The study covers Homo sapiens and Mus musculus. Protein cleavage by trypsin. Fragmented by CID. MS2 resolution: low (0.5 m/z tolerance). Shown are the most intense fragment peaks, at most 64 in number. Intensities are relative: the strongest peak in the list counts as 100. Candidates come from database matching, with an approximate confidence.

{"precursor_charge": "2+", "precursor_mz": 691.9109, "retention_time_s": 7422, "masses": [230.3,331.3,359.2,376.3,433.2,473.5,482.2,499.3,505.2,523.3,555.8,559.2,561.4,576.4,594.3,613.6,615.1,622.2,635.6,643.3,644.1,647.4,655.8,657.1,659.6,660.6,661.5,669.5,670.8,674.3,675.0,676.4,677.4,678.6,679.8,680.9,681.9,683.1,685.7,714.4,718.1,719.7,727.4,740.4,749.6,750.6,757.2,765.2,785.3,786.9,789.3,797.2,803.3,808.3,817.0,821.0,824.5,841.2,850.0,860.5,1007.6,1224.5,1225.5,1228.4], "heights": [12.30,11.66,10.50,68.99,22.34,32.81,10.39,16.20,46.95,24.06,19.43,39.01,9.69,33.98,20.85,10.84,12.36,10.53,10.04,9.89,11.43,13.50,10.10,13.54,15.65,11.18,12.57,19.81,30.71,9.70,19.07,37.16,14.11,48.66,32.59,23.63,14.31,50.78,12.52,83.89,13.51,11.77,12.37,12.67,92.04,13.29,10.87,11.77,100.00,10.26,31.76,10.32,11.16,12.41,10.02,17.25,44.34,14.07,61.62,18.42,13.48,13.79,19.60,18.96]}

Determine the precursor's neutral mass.
1381.807 Da; that is (m/z − 1.00728) times 2.

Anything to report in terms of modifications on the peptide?
Yes. What should be reported: a TMT 6/10/11-plex tag on the N-terminus and a TMT 6/10/11-plex tag on K8.

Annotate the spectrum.
376.3 = y1, 683.1 = p-18^2, 505.2 = y2-18, 824.5 = y5, 559.2 = b3, 576.4 = y3-18, 789.3 = b5, 523.3 = y2, 594.3 = y3, 860.5 = b6, 1007.6 = b7, 331.3 = a1, 359.2 = b1

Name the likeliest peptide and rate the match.
#1 [TMT6plex]-ESIMVAFK[TMT6plex] - 98%

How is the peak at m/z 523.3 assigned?
For m/z 523.3, the assignment is y2: the last 2 residues (FK), charge 1+.

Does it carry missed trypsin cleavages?
It has none.